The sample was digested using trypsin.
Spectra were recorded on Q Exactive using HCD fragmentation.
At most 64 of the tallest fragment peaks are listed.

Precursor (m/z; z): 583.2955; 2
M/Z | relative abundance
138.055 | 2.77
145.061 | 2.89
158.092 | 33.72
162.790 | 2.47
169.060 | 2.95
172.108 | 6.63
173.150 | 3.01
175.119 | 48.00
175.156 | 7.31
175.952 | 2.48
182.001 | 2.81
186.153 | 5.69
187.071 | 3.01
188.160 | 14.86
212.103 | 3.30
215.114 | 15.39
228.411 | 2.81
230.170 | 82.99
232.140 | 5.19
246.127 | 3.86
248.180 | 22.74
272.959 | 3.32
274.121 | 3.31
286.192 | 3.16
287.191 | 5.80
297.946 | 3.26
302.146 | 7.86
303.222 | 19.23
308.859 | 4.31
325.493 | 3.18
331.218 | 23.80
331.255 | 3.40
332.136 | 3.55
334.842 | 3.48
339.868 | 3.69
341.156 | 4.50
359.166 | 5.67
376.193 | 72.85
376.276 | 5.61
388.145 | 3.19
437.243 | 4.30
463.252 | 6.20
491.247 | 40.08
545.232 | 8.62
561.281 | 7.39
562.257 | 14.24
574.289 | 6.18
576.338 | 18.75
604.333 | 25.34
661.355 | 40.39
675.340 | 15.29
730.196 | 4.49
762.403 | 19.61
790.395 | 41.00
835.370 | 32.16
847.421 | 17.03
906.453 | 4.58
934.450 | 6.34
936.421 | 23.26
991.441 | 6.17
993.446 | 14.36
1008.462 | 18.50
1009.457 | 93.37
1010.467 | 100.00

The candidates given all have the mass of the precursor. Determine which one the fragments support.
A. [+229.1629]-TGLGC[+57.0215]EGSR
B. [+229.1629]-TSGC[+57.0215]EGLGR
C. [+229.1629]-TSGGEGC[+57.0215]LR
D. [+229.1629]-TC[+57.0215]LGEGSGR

[+229.1629]-TC[+57.0215]LGEGSGR, candidate D. Per candidate, the matched b and y ions number 4 for A, 5 for B, 3 for C and 13 for D.

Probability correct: 99%
Peak annotations: internal-GS at 145.061 | y(1)-NH3 at 158.092 | internal-GE-H2O at 169.060 | y(1) at 175.119 | internal-GE at 187.071 | y(2)-NH3 at 215.114 | tag ion at 230.170 | y(2) at 232.140 | internal-C[+57.0215]L-CO at 246.127 | internal-C[+57.0215]L at 274.121 | y(3)-NH3 at 302.146 | a(1) at 303.222 | b(1) at 331.218 | y(4)-NH3 at 359.166 | y(4) at 376.193 | a(2) at 463.252 | b(2) at 491.247 | y(6)-NH3 at 545.232 | y(6) at 562.257 | prec-H2O++ at 574.289 | a(3) at 576.338 | b(3) at 604.333 | b(4) at 661.355 | y(7) at 675.340 | a(5) at 762.403 | b(5) at 790.395 | y(8) at 835.370 | b(6) at 847.421 | a(7) at 906.453 | b(7) at 934.450